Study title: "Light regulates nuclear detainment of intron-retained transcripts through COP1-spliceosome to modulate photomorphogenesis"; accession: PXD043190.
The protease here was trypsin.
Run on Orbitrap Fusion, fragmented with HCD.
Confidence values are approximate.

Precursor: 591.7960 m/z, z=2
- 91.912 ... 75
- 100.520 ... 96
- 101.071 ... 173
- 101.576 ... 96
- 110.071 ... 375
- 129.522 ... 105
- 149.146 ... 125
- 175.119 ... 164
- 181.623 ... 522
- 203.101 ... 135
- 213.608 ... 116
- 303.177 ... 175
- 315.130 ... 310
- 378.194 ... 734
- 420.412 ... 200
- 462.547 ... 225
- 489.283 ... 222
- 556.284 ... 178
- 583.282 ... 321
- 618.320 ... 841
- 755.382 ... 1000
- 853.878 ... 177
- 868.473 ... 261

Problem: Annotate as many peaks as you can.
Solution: Q immonium = 101.071, H immonium = 110.071, y1 = 175.119, y2 = 303.177, b3 = 315.130, y6^2+ = 378.194, y4 = 489.283, y9^2+ = 556.284, precursor-17^2+ = 583.282, y5 = 618.320, y6 = 755.382, y7 = 868.473

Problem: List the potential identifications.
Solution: ADQLHESVQR
Match confidence: 99%

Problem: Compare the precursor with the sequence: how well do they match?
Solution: The expected m/z is 591.7967, making the error -1.2 ppm.

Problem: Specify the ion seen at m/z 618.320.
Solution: m/z 618.320 is due to y5, that is, the last 5 residues (ESVQR), charge 1+.

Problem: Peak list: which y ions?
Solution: y1, y2, y4, y5, y6, y7 and y9.